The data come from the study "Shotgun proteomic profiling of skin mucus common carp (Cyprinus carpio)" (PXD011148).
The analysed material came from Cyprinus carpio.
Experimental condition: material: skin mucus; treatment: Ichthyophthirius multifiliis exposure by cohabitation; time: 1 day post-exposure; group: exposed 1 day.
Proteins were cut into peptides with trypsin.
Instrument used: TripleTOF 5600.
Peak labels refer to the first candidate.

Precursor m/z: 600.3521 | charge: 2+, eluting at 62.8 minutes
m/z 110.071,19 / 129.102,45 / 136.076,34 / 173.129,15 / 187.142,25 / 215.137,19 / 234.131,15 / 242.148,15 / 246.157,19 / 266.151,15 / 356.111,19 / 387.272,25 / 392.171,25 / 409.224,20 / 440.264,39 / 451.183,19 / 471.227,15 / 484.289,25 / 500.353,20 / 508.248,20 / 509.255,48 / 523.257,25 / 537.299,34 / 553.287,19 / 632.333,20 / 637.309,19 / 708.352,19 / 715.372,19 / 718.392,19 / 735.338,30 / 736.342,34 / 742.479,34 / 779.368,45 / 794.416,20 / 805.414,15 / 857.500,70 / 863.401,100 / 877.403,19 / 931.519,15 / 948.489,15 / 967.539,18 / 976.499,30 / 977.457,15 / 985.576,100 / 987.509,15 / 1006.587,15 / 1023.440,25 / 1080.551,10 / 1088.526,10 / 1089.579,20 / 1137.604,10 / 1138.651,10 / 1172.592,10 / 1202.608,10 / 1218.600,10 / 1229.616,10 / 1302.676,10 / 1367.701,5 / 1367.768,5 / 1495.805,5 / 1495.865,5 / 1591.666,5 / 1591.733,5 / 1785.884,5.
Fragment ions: {"y3 +VLR": 387.27, "y4 +I": 500.35, "y6 +EL": 742.48, "y7 +D": 857.50, "y8 +Q": 985.58, "b2 +TL": 215.14, "y8-H2O": 967.54, "y8-H2O(2+)": 484.29, "a2": 187.14}
First choice: TLQDELIVLR
ID confidence: 0.99
Mods: none | Molecular formula: C53H94N14O17 | Error: -2.1 ppm | Share of listed intensity explained: 24% | Backbone bonds with an ion: 5 of 9 | Order not shown by the fragments: T1-L2, E5-L6, V8-R10